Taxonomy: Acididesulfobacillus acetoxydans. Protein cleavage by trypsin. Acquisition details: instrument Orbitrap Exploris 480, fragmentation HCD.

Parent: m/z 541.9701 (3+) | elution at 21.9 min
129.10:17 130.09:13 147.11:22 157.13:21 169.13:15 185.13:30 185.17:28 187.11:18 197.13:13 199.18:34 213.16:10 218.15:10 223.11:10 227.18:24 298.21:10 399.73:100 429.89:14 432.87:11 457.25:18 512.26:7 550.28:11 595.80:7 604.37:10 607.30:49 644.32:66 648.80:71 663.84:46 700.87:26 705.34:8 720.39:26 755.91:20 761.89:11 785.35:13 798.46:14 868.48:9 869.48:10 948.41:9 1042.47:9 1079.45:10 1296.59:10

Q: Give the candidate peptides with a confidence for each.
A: IAIINADDPAADRLR
P(correct): 99%

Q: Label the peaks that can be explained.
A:
157.13,a2
185.13,b2
199.18,II-CO internal
227.18,II internal
298.21,b3
399.73,y7^2+
457.25,y8^2+
550.28,y10^2+
607.30,y11^2+
663.84,y12^2+
720.39,y13^2+
755.91,y14^2+
798.46,y7

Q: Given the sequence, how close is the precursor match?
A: The calculated value is m/z 541.9653, and the resulting error is +8.9 ppm.